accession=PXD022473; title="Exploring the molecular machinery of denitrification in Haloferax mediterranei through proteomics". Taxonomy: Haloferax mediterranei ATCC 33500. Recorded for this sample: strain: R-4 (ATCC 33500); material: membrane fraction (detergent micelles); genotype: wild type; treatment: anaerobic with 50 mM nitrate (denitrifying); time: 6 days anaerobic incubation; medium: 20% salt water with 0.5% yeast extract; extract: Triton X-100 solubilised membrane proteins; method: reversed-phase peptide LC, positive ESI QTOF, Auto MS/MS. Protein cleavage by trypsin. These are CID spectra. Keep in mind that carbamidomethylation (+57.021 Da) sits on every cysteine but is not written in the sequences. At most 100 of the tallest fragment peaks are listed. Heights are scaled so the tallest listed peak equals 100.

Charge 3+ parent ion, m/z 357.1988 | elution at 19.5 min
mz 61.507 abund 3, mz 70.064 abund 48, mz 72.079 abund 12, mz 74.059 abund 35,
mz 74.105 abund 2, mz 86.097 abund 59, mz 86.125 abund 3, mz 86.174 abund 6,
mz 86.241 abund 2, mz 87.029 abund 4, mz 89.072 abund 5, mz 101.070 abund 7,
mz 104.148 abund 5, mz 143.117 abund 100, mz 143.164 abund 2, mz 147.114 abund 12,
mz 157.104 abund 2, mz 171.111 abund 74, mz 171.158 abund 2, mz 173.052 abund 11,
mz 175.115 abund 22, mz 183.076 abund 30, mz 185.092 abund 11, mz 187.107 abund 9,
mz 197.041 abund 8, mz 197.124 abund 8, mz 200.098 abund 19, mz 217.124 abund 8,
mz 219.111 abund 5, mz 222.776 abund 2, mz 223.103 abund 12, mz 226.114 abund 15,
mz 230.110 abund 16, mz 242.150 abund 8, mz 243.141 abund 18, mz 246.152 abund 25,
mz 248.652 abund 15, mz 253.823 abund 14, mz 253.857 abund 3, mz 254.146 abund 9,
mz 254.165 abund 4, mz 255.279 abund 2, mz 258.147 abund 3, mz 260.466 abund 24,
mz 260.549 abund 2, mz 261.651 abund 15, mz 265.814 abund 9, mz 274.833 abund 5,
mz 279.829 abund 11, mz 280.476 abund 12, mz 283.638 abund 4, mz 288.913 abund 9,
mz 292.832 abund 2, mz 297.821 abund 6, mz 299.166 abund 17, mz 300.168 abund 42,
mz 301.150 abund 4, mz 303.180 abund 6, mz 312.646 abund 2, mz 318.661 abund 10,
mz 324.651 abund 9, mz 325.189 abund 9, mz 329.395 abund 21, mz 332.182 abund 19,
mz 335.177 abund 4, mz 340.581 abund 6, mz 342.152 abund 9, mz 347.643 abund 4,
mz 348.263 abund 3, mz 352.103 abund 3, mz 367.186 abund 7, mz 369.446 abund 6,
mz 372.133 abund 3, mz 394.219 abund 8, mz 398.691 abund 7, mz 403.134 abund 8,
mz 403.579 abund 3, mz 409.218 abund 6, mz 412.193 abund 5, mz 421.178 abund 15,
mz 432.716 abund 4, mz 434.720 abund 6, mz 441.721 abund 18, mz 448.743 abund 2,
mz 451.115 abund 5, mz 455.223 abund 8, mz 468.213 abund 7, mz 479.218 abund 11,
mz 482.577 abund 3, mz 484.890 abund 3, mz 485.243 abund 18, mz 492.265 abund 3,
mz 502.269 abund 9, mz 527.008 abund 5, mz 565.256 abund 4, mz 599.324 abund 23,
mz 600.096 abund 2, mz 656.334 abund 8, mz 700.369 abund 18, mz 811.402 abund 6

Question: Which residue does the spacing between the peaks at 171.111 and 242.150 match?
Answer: The separation is 71.039, consistent with alanine (A) at residue mass 71.037.

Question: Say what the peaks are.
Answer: 143.117 [a2], 171.111 [b2], 86.097 [imm(L/I)], 70.064 [imm(P)], 300.168 [y5++], 74.059 [imm(T)], 246.152 [y2], 599.324 [y5], 175.115 [y1], 485.243 [y4-NH3], 441.721 [y8-NH3++], 700.369 [y6], 502.269 [y4], 455.223 [internal-QTPQ], 242.150 [b3], 101.070 [imm(Q)], 811.402 [y7-NH3], 301.150 [internal-AQT]

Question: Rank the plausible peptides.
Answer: {"GLAQTPQQAR": 0.98}

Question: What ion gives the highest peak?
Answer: The m/z 143.117 peak is a2, meaning the first 2 residues (GL), charge 1+, minus CO.